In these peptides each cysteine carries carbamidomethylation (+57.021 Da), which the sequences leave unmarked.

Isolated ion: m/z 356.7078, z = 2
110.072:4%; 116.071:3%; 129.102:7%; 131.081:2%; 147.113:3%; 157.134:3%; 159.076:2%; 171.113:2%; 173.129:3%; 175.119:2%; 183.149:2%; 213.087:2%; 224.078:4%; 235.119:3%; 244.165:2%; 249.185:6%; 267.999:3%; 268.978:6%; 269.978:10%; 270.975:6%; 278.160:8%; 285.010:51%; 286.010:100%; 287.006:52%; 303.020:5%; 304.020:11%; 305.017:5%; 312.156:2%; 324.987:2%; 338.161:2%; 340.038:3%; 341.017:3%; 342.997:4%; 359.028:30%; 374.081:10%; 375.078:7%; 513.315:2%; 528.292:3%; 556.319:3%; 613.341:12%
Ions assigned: 613.34 y6; 129.10 a2; 556.32 y5; 175.12 y1
Candidates, best first:
#1 VGGLNPR, 90%
Molecular formula: C30H53N11O9 | Theoretical neutral mass: 711.4028 Da | Explained intensity: 6% | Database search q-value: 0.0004 | Protein match: Predicted metal-binding protein (A0A0F7SPG7) | Residues: 167-173 | Species: Phaffia rhodozyma | Measured neutral mass: 711.401 Da

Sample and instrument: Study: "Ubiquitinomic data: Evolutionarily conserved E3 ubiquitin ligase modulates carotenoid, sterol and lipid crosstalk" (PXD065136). The sample under study is from Phaffia rhodozyma. The sample: strain: CBS 6938; material: cells; time: 12 h culture; extract: K-ε-GG ubiquitin remnant peptide enrichment. The proteins were cleaved with trypsin. Acquired on Q Exactive HF-X with HCD.